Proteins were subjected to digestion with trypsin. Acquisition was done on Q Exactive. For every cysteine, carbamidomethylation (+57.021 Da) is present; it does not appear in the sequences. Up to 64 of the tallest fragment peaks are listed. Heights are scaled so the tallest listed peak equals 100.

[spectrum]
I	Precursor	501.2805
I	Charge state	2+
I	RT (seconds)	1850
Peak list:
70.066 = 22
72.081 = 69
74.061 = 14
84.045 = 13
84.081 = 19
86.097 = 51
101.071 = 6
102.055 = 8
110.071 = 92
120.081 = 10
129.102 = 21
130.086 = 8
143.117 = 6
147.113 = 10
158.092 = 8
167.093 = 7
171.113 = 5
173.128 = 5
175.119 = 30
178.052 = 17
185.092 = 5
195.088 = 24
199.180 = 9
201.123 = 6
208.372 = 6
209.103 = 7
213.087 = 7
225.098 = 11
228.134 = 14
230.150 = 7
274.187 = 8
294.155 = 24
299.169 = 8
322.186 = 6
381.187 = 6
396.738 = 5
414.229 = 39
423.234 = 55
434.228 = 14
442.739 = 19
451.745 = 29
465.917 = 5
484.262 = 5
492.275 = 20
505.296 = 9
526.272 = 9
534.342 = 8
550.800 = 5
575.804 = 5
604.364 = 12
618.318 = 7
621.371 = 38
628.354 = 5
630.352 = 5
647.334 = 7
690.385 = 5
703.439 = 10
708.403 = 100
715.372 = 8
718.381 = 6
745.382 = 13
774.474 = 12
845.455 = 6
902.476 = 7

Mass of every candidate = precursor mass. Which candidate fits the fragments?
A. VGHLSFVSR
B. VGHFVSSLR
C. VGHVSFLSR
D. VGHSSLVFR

Best fit: D
Counting the matched b and y ions gives 8 for A, 8 for B, 8 for C and 11 for D.

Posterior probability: 0.99
Matched peaks:
y6 708.40
H immonium 110.07
V immonium 72.08
y7(2+) 423.23
L/I immonium 86.10
y5 621.37
y1 175.12
y8(2+) 451.75
b3 294.16
int(GH) 195.09
a2 129.10
prec-H2O(2+) 492.28
y8-H2O(2+) 442.74
int(HS) 225.10
F immonium 120.08
y4 534.34
y1-NH3 158.09
int(GH-CO) 167.09
y8 902.48
int(SL) 201.12
y7 845.46
y2 322.19
b4 381.19
int(SL-CO) 173.13